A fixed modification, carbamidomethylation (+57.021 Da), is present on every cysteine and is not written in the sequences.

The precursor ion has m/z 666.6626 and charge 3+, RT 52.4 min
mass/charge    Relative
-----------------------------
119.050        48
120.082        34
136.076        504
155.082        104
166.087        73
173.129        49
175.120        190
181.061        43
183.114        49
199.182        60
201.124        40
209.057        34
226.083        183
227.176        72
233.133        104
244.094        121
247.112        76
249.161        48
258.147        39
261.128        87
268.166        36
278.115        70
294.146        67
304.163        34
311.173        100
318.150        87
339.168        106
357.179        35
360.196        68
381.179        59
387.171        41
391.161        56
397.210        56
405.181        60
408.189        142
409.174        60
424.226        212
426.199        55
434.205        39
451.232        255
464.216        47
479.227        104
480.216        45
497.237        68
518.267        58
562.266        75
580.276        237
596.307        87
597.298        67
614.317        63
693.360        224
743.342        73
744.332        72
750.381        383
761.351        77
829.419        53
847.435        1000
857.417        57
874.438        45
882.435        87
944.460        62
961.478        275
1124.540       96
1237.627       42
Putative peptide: ENLSAVM(ox)LYNPGLEFER
Probability correct: 99%
PTMs: oxidation on M7 | Formula: C88H136N22O29S | Calculated monoisotopic mass: 1996.9564 Da | Precursor mass error: +4.8 ppm | Matched intensity: 81% | Backbone bonds with an ion: 13 of 16 | Species: Homo sapiens | Residues whose order the peaks leave open: E1-N2, S4-V6
Marked peaks: {"175.120": "y1", "304.163": "y2", "451.232": "y3", "580.276": "y4", "693.360": "y5", "750.381": "y6", "847.435": "y7", "424.226": "y7++", "961.478": "y8", "1124.540": "y9", "1237.627": "y10", "244.094": "b2", "357.179": "b3", "614.317": "b6", "761.351": "b7", "874.438": "b8", "434.205": "y3-NH3", "562.266": "y4-H2O", "829.419": "y7-H2O", "944.460": "y8-NH3", "226.083": "b2-H2O", "339.168": "b3-H2O", "426.199": "b4-H2O", "497.237": "b5-H2O", "596.307": "b6-H2O", "743.342": "b7-H2O", "744.332": "b7-NH3", "857.417": "b8-NH3", "155.082": "internal PG", "173.129": "internal LS-CO", "183.114": "internal LS-H2O", "201.124": "internal LS", "233.133": "internal M(ox)L-CO", "247.112": "internal VM(ox)", "258.147": "internal SAV", "261.128": "internal M(ox)L", "268.166": "internal PGL", "278.115": "internal YN", "318.150": "internal AVM(ox)", "360.196": "internal VM(ox)L", "397.210": "internal PGLE", "405.181": "internal SAVM(ox)", "120.082": "imm. F", "136.076": "imm. Y"}

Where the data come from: Species: Homo sapiens. Protease used: trypsin. For these spectra the fragmentation method was HCD.